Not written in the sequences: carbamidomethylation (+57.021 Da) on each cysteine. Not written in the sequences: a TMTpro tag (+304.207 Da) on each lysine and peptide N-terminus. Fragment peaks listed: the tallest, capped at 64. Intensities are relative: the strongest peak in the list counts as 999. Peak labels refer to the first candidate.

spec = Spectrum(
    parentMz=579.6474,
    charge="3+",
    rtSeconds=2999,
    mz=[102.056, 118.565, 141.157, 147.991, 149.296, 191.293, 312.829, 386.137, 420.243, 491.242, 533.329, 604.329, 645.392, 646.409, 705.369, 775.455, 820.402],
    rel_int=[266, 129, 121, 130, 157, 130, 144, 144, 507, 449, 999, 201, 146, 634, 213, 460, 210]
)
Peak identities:
y4 491.24
y5 +I 604.33
y6 +T 705.37
y7 +D 820.40
b1 +D 420.24
b2 +L 533.33
b3 +I 646.41
b4 +E 775.46
imm. E 102.06
Likeliest peptide: DLIEAADTIGQMR
Estimated probability: 0.99
PTMs: only the fixed ones
Chemical formula: C67[13C]7H126N18[15N]2O25S
Monoisotopic mass: 1735.9099 Da
Error: +6.0 ppm
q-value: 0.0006
Order not shown by the fragments: G10-R13

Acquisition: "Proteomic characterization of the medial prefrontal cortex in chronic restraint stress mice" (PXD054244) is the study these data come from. This sample is of Mus musculus origin. Sample details: material: medial prefrontal cortex. The peptides result from digestion with trypsin. The instrument was Orbitrap Fusion Lumos.